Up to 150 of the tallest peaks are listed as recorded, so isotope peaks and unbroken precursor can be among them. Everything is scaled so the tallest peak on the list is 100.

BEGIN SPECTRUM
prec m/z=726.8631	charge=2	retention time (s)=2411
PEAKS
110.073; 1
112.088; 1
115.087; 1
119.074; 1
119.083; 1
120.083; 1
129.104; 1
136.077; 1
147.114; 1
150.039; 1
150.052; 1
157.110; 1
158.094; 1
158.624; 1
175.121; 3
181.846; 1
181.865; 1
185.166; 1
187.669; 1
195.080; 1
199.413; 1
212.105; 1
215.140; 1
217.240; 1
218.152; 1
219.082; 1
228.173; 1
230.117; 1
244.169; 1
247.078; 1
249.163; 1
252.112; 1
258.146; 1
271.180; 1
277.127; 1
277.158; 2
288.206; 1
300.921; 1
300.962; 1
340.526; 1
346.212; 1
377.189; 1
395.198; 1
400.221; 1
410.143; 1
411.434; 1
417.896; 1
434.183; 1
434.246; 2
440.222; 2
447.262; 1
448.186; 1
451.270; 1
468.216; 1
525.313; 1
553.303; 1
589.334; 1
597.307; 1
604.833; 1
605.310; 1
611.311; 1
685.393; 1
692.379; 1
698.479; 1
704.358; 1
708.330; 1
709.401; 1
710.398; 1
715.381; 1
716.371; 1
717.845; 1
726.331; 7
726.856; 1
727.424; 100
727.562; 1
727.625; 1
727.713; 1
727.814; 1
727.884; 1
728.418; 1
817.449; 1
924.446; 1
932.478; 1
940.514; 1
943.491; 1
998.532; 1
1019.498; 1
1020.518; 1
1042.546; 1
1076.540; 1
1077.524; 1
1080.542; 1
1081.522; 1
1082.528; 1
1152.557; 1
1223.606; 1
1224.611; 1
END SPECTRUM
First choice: TQFGSDLDAATQAK [confident, 99%]
Modified residues: none; Chemical formula: C61H97N17O24; Precursor error: +15.4 ppm; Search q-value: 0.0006; Precursor neutral mass: 1451.712 Da; Order taken from the database: T1-Q2
Matched peaks: 120.083 immonium F, 129.104 y1-H2O, 147.114 y1, 212.105 b2-H2O, 218.152 y2, 230.117 b2, 346.212 y3, 377.189 b3, 400.221 y8-H2O++, 447.262 y4, 589.334 y6, 704.358 y7, 717.845 prec-H2O++, 726.856 prec++, 817.449 y8, 932.478 y9, 1019.498 y10, 1076.540 y11, 1223.606 y12, 1224.611 y12 iso1

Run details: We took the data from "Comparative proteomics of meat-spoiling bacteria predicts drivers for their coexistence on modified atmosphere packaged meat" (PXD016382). Experimental condition: material: bacterial cells; medium: meat simulation medium; time: exponential growth phase. For digestion, trypsin was used. The mass spectrometer used was Q Exactive HF-X, with HCD as the fragmentation method.